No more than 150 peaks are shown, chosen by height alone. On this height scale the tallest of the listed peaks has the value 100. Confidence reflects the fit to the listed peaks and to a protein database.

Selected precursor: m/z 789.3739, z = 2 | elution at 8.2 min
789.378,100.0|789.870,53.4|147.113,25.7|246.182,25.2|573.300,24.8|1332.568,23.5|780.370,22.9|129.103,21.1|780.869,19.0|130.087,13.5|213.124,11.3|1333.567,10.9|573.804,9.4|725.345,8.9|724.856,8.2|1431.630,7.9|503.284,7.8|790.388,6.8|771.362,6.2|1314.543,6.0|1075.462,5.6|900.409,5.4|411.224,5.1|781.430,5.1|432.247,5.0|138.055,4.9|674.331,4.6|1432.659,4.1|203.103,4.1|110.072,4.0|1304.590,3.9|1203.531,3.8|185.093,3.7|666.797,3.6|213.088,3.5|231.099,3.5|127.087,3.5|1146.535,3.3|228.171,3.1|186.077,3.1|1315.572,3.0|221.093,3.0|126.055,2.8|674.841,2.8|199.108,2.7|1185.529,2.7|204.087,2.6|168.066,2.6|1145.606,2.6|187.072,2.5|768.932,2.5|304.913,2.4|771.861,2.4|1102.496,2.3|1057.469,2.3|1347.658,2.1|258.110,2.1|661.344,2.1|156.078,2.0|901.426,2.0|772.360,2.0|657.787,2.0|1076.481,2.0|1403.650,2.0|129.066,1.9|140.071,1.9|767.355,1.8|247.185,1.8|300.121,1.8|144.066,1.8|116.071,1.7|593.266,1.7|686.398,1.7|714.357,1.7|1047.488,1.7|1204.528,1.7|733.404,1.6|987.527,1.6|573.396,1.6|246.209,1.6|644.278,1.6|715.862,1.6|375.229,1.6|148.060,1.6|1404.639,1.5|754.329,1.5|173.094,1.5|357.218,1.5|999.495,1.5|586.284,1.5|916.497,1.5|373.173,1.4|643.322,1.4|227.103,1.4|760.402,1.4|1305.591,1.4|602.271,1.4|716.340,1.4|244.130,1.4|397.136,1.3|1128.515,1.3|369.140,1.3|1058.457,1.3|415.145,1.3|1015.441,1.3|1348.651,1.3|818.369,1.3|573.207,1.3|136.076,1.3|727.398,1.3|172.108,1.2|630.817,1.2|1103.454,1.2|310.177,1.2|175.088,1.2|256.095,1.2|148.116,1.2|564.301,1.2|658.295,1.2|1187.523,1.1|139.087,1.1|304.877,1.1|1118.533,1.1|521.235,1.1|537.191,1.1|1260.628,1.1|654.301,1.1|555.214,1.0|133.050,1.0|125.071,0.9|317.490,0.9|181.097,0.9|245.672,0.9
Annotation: 147.113 is y1, 246.182 is y2, 375.229 is y3, 432.247 is y4, 503.284 is y5, 760.402 is y7, 916.497 is y8, 987.527 is y9, 1145.606 is y11, 573.300 is y11^2, 1260.628 is y12, 630.817 is y12^2, 1347.658 is y13, 674.331 is y13^2, 724.856 is y14^2, 231.099 is b2, 818.369 is b8, 1075.462 is b10, 1203.531 is b12, 602.271 is b12^2, 1332.568 is b13, 666.797 is b13^2, 1431.630 is b14, 129.103 is y1-H2O, 130.087 is y1-NH3, 228.171 is y2-H2O, 357.218 is y3-H2O, 564.301 is y11-H2O^2, 715.862 is y14-H2O^2, 716.340 is y14-NH3^2, 213.088 is b2-H2O, 300.121 is b3-H2O, 415.145 is b4-H2O, 573.207 is b6-H2O, 1057.469 is b10-H2O, 1058.457 is b10-NH3, 1128.515 is b11-H2O, 1185.529 is b12-H2O, 593.266 is b12-H2O^2, 1314.543 is b13-H2O, 1315.572 is b13-NH3, 657.787 is b13-H2O^2, 203.103 is a2, 1403.650 is a14, 780.370 is p-H2O^2, 789.378 is p^2, 129.066 is int AG, 173.094 is int TA, 187.072 is int GE, 258.110 is int QE, 148.116 is y1 isotope, 247.185 is y2 isotope, 573.804 is y11^2 isotope, 658.295 is b13-H2O^2 isotope, 780.869 is p-H2O^2 isotope, 1204.528 is b12 isotope, 1333.567 is b13 isotope, 1348.651 is y13 isotope
Candidates:
#1 ETSDGTARQEAGEVK (very strong, 99%)
Formula: C62H104N20O28
Calculated mass: 1576.7329 Da
Error: +0.2 ppm
Matched intensity: 65%
Bond coverage: 12 of 14
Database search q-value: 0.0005
Protein match: Uncharacterized protein (HERILL_LOCUS6156, A0A7R8ULS8)
Position in protein: 45-59
Protein's organism: Hermetia illucens
Precursor neutral mass: 1576.733 Da

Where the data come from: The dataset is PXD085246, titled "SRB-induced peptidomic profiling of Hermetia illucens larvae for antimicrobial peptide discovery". Material from Hermetia illucens was analysed. Sample conditions: material: whole larvae; time: fifth-instar larvae, 24 h after challenge; treatment: untreated control; extract: 8 M urea lysate, ultrafiltration filtrate (peptides). The peptides were not produced by a protease digestion step. The mass spectrometer used was Q Exactive HF-X, with HCD as the fragmentation method.